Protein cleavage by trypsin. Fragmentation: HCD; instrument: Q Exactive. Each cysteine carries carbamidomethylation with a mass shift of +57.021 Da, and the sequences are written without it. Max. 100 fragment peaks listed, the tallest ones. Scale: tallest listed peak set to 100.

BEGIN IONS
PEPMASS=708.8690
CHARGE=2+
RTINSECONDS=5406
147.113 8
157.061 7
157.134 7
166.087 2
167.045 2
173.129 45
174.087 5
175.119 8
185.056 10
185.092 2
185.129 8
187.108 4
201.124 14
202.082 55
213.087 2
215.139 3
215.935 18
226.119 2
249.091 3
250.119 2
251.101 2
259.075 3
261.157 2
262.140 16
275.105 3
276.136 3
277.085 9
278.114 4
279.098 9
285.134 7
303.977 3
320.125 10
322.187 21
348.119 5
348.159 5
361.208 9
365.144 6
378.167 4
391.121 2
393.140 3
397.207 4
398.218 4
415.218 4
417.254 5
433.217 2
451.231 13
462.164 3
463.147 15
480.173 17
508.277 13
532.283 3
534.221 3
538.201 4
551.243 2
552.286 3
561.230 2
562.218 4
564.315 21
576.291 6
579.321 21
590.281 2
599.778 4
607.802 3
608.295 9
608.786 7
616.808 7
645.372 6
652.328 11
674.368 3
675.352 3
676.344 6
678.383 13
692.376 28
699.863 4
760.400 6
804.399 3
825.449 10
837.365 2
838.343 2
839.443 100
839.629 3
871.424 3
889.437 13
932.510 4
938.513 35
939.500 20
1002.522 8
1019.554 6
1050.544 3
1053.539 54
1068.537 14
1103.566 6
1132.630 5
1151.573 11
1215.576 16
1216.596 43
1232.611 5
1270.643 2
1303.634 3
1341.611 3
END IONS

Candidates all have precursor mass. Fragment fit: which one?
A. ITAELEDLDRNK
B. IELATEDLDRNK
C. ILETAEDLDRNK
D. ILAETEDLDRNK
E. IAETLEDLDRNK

Answer: E, IAETLEDLDRNK. Number of matched b and y ions: 13 for A, 10 for B, 10 for C, 10 for D and 17 for E.

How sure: 99%
Marked peaks: 147.113 [y1] | 261.157 [y2] | 417.254 [y3] | 532.283 [y4] | 645.372 [y5] | 760.400 [y6] | 889.437 [y7] | 1002.522 [y8] | 1103.566 [y9] | 552.286 [y9²⁺] | 1232.611 [y10] | 616.808 [y10²⁺] | 1303.634 [y11] | 652.328 [y11²⁺] | 185.129 [b2] | 415.218 [b4] | 1270.643 [b11] | 871.424 [y7-H2O] | 1215.576 [y10-NH3] | 607.802 [y10-H2O²⁺] | 608.295 [y10-NH3²⁺] | 397.207 [b4-H2O] | 157.134 [a2] | 699.863 [p-H2O²⁺]